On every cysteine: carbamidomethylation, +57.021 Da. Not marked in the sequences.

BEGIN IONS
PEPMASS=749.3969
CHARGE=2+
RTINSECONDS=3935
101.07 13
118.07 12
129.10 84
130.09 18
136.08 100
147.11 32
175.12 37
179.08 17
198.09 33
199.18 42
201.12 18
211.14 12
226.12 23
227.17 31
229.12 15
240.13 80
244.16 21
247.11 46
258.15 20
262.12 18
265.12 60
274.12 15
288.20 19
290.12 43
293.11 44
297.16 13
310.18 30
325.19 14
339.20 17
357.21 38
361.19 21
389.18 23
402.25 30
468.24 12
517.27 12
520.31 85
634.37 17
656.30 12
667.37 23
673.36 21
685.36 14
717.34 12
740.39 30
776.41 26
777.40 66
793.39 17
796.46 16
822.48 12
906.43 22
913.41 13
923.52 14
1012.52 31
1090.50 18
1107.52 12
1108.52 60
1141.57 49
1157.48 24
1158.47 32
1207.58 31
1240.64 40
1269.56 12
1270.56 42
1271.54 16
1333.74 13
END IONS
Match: EKVESEYLPLYK
Confidence in the match: 0.99
Modified residues: none
Chemical formula: C70H108N14O22
Monoisotopic mass: 1496.7763 Da
Share of listed intensity explained: 37%
Bonds covered: 7 of 11
Measured neutral mass: 1496.779 Da
Assignments: y1-H2O (129.10), y1-NH3 (130.09), immonium Y (136.08), y1 (147.11), b2-H2O (240.13), b2 (258.15), y2 (310.18), b3-H2O (339.20), b3 (357.21), b4-H2O (468.24), y4 (520.31), precursor-H2O^2 (740.39), y6 (796.46), y8 (1012.52), y9 (1141.57), y10 (1240.64)

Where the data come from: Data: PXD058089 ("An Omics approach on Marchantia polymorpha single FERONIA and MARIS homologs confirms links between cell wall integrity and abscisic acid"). The sample comes from Marchantia polymorpha. Digestion of the proteins employed trypsin. These are HCD spectra acquired on Q Exactive Plus.